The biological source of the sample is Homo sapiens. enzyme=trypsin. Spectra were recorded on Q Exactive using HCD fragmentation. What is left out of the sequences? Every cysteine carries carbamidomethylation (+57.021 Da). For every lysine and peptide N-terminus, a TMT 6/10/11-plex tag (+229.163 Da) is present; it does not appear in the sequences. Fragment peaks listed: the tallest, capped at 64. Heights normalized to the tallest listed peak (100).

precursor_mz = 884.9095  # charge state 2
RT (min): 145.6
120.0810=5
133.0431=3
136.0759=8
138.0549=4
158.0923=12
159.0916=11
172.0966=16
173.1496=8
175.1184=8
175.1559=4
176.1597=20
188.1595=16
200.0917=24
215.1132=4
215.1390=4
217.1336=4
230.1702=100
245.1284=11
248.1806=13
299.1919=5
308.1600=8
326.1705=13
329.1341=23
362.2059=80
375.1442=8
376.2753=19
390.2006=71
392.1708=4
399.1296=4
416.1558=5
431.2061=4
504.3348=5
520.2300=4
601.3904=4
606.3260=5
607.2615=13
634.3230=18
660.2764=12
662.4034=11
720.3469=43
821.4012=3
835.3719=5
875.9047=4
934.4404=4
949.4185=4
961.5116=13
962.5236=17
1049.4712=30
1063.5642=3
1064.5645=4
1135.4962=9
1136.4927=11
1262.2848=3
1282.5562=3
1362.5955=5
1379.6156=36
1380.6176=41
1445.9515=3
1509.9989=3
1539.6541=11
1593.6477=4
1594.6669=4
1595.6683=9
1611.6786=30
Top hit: CPFWNDISQCGR, 99%
Calculated monoisotopic mass: 1767.8024 Da
Precursor mass error: +1.2 ppm
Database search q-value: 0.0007
Protein match: ERO1-like protein alpha (ERO1A, Q96HE7)
Location: 85-96
Cleavage: one end was not made by the enzyme
Ions assigned:
120.0810=5 <imm F>
133.0431=3 <imm C(cam)>
136.0759=8 <unassigned>
138.0549=4 <unassigned>
158.0923=12 <y1-NH3>
159.0916=11 <imm W>
172.0966=16 <unassigned>
173.1496=8 <unassigned>
175.1184=8 <y1>
175.1559=4 <unassigned>
176.1597=20 <unassigned>
188.1595=16 <unassigned>
200.0917=24 <unassigned>
215.1132=4 <y2-NH3>
215.1390=4 <unassigned>
217.1336=4 <internal-PF-CO>
230.1702=100 <tag ion>
245.1284=11 <internal-PF>
248.1806=13 <unassigned>
299.1919=5 <unassigned>
308.1600=8 <unassigned>
326.1705=13 <unassigned>
329.1341=23 <unassigned>
362.2059=80 <a1>
375.1442=8 <y3-NH3>
376.2753=19 <unassigned>
390.2006=71 <b1>
392.1708=4 <y3>
399.1296=4 <unassigned>
416.1558=5 <internal-WND>
431.2061=4 <internal-PFW>
504.3348=5 <unassigned>
520.2300=4 <y4>
601.3904=4 <unassigned>
606.3260=5 <a3>
607.2615=13 <y5>
634.3230=18 <b3>
660.2764=12 <internal-PFWND>
662.4034=11 <unassigned>
720.3469=43 <y6>
821.4012=3 <unassigned>
835.3719=5 <y7>
875.9047=4 <prec-H2O²⁺>
934.4404=4 <b5>
949.4185=4 <y8>
961.5116=13 <unassigned>
962.5236=17 <unassigned>
1049.4712=30 <b6>
1063.5642=3 <unassigned>
1064.5645=4 <unassigned>
1135.4962=9 <y9>
1136.4927=11 <y9 iso1>
1262.2848=3 <unassigned>
1282.5562=3 <y10>
1362.5955=5 <y11-NH3>
1379.6156=36 <y11>
1380.6176=41 <y11 iso1>
1445.9515=3 <unassigned>
1509.9989=3 <unassigned>
1539.6541=11 <unassigned>
1593.6477=4 <unassigned>
1594.6669=4 <unassigned>
1595.6683=9 <unassigned>
1611.6786=30 <unassigned>